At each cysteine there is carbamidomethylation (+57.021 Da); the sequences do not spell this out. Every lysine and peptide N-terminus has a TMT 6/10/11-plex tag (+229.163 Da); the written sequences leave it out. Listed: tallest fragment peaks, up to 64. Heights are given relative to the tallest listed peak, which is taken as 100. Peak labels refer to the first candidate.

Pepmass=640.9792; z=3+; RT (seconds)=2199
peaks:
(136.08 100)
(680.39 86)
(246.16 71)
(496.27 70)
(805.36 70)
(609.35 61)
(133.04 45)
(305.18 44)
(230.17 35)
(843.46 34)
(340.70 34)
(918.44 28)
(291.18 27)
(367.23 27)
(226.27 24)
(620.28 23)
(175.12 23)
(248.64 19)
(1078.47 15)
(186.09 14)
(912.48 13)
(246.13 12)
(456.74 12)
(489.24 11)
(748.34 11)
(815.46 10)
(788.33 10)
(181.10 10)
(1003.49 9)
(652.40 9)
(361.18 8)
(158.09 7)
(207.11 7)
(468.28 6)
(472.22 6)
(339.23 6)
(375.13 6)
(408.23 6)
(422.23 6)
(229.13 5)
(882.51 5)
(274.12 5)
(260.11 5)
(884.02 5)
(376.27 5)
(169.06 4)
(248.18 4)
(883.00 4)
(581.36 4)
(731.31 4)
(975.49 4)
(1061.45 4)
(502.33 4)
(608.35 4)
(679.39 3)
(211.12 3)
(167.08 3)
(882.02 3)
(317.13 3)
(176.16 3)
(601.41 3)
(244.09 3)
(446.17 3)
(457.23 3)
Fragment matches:
175.12 → y1
246.16 → y2
361.18 → y3
181.10 → y3++
489.24 → y4
620.28 → y5
748.34 → y6
805.36 → y7
918.44 → y8
1078.47 → y9
367.23 → b1
496.27 → b2
248.64 → b2++
609.35 → b3
305.18 → b3++
680.39 → b4
340.70 → b4++
843.46 → b5
422.23 → b5++
1003.49 → b6
158.09 → y1-NH3
229.13 → y2-NH3
472.22 → y4-NH3
731.31 → y6-NH3
788.33 → y7-NH3
1061.45 → y9-NH3
339.23 → a1
468.28 → a2
581.36 → a3
652.40 → a4
815.46 → a5
975.49 → a6
186.09 → internal GQ
244.09 → internal QD
246.13 → internal CL-CO
260.11 → internal QM
274.12 → internal CL
317.13 → internal GQM
375.13 → internal MQD
133.04 → imm C(cam)
136.08 → imm Y
230.17 → intact tag
Top hit: HELAYCLGQMQDAR
Probability: 0.99
Formula: C78[13C]4H130N23[15N]O25S2; Monoisotopic mass: 1919.9185 Da; From protein: Deoxyhypusine hydroxylase (DOHH, Q9BU89); Species: Homo sapiens; Measured neutral mass: 1919.916 Da; Order not shown by the fragments: none

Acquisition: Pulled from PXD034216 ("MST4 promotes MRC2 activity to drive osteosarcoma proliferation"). Origin (species): Homo sapiens. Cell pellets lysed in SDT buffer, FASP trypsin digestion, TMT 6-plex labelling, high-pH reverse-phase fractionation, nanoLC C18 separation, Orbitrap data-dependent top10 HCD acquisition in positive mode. Sample conditions: strain: SaOS-2; material: osteosarcoma cells; tmt mix: MST4 overexpression and empty vector control, three replicates each. Protein cleavage by trypsin. Mass spectrometer Orbitrap Fusion, fragmentation HCD.